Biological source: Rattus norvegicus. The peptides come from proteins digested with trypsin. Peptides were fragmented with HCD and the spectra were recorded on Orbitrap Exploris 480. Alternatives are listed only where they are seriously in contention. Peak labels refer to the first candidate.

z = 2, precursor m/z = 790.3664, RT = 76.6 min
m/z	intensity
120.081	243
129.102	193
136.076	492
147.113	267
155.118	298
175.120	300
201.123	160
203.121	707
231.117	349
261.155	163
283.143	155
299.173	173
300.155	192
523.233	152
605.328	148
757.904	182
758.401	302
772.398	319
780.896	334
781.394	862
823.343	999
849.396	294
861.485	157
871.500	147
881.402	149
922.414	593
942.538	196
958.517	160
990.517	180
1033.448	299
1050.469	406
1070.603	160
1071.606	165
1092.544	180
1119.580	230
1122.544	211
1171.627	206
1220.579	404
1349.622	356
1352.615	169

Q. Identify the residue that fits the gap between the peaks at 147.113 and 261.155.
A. The gap is 114.042, which matches asparagine (N), residue mass 114.043.

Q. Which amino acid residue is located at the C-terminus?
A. Lysine, i.e. K.

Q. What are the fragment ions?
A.
- 129.10: y1-H2O
- 147.11: y1
- 203.12: a2
- 231.12: b2
- 261.16: y2
- 299.17: internal GLQ
- 300.16: internal EGL
- 523.23: y4
- 823.34: y7
- 922.41: y8
- 1033.45: y9-NH3
- 1050.47: y9
- 1220.58: y11
- 1349.62: y12

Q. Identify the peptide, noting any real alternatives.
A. VMEGLQVGNEC[Methylthio]LNK - firm